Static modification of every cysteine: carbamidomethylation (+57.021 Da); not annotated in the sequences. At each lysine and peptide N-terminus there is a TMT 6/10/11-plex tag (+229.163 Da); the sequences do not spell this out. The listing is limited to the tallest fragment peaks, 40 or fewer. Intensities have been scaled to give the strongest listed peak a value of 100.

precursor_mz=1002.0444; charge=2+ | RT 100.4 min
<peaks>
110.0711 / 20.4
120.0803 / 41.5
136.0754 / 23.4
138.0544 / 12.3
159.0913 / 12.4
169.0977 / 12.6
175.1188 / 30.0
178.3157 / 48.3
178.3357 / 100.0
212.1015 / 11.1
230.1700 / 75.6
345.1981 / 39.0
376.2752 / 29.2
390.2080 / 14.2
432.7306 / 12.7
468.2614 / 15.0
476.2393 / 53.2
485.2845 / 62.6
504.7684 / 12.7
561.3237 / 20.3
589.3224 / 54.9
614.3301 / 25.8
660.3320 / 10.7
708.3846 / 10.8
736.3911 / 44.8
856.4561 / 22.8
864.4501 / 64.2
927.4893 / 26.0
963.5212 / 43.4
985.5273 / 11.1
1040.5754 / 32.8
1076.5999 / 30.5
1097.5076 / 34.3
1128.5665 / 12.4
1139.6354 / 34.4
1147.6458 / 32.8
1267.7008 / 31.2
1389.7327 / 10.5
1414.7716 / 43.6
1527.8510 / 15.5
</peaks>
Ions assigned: y1 175.1188; y4 485.2845; y5 614.3301; y7 856.4561; y8 927.4893; y9 1040.5754; y10 1139.6354; y11 1267.7008; y12 1414.7716; y13 1527.8510; b1 345.1981; b2 476.2393; b3 589.3224; b4 736.3911; b5 864.4501; b6 963.5212; b7 1076.5999; b8 1147.6458; y4-NH3 468.2614; a3 561.3237; int(PN) 212.1015; imm(F) 120.0803; cleaved tag 230.1700
Peptide: DMLFQVLALEEPNVR
Conf.: 99%
Formula: C87[13C]4H148N21[15N]O26S
Calculated monoisotopic mass: 2002.0760 Da
Explained intensity: 69%
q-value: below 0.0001
Source protein: Sepiapterin reductase (SPR, P35270)
Protein positions: 178-192
Precursor neutral mass: 2002.074 Da
Residues whose order the peaks leave open: L9-E10, P12-V14

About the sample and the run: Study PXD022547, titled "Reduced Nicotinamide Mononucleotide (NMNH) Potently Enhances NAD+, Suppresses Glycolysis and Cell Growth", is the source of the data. Biological source: Homo sapiens. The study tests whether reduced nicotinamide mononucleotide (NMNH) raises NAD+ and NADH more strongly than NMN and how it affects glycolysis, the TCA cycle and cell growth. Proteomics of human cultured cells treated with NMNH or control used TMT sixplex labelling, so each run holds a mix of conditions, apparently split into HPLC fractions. Experimental condition: material: cultured cells. Enzymatic digestion was performed using trypsin. Mass spectrometer: Orbitrap Fusion Lumos. Fragmentation method: HCD.